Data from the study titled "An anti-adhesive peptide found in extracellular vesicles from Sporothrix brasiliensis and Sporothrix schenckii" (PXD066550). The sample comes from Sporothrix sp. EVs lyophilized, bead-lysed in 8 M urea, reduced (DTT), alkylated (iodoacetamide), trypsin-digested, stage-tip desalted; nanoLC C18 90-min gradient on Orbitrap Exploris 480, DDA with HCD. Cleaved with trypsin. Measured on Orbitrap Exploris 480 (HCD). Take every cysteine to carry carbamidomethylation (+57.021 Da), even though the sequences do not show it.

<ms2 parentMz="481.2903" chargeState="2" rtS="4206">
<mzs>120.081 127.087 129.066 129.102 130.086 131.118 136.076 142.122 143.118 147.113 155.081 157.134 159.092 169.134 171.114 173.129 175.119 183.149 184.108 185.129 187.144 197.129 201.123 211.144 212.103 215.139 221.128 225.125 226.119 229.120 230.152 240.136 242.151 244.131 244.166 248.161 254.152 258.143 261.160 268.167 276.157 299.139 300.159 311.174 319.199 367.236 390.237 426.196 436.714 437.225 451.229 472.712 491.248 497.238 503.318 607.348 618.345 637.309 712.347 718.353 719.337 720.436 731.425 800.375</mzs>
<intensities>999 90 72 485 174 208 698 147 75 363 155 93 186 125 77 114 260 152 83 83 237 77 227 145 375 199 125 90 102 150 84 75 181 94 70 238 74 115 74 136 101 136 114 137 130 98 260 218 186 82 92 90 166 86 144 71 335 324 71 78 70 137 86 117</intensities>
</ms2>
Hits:
1) LQLAFIEK, probability 90%
Molecular formula: C46H76N10O12 | Calculated monoisotopic mass: 960.5644 Da | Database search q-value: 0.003 | Measured neutral mass: 960.566 Da
Annotation: immonium F at 120.081; y1-H2O at 129.102; y1 at 147.113; b2 at 242.151; y1-NH3 at 130.086; y6 at 720.436; y2-H2O at 258.143; y2 at 276.157; b2-NH3 at 225.125; y5 at 607.348